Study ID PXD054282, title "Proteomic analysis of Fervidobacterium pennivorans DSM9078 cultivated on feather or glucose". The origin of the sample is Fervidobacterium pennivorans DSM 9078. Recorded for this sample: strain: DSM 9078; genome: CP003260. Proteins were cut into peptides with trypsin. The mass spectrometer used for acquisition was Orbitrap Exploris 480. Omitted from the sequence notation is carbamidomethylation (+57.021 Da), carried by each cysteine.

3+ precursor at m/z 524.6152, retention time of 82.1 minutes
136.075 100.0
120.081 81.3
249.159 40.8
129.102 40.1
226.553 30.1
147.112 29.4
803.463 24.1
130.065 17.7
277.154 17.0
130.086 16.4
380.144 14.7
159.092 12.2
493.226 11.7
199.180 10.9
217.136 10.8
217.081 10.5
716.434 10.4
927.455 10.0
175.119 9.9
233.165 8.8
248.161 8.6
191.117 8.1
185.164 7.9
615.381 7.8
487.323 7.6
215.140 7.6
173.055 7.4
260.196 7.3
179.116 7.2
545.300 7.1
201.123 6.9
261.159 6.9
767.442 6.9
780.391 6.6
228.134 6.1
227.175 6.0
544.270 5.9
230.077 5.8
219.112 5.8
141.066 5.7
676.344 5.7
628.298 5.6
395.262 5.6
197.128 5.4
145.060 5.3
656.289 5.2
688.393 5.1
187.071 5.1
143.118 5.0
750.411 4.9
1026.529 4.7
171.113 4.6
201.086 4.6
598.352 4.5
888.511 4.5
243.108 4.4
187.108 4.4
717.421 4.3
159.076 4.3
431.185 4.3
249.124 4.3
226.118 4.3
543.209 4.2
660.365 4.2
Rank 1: YITDYLSTQNLIK
How sure: very high
Mods: none | Calculated mass: 1570.8243 Da | Mass error: -0.3 ppm | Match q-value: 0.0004 | Protein's organism: Fervidobacterium pennivorans | Residues the ladder does not order: Y1-I2, T3-D4, N10-L11
Matched peaks:
136.075 100.0 immonium Y
120.081 81.3 unassigned
249.159 40.8 a2
129.102 40.1 y1-H2O
226.553 30.1 unassigned
147.112 29.4 y1
803.463 24.1 y7
130.065 17.7 unassigned
277.154 17.0 b2
130.086 16.4 y1-NH3
380.144 14.7 int TDY
159.092 12.2 unassigned
493.226 11.7 b4
199.180 10.9 unassigned
217.136 10.8 unassigned
217.081 10.5 unassigned
716.434 10.4 y6
927.455 10.0 unassigned
175.119 9.9 unassigned
233.165 8.8 unassigned
248.161 8.6 unassigned
191.117 8.1 unassigned
185.164 7.9 unassigned
615.381 7.8 y5
487.323 7.6 y4
215.140 7.6 unassigned
173.055 7.4 unassigned
260.196 7.3 y2
179.116 7.2 unassigned
545.300 7.1 unassigned
201.123 6.9 unassigned
261.159 6.9 unassigned
767.442 6.9 unassigned
780.391 6.6 unassigned
228.134 6.1 unassigned
227.175 6.0 unassigned
544.270 5.9 unassigned
230.077 5.8 unassigned
219.112 5.8 unassigned
141.066 5.7 unassigned
676.344 5.7 unassigned
628.298 5.6 a5
395.262 5.6 unassigned
197.128 5.4 unassigned
145.060 5.3 unassigned
656.289 5.2 b5
688.393 5.1 unassigned
187.071 5.1 unassigned
143.118 5.0 unassigned
750.411 4.9 unassigned
1026.529 4.7 unassigned
171.113 4.6 unassigned
201.086 4.6 unassigned
598.352 4.5 y5-NH3
888.511 4.5 unassigned
243.108 4.4 unassigned
187.108 4.4 unassigned
717.421 4.3 unassigned
159.076 4.3 unassigned
431.185 4.3 int STQN
249.124 4.3 unassigned
226.118 4.3 unassigned
543.209 4.2 unassigned
660.365 4.2 unassigned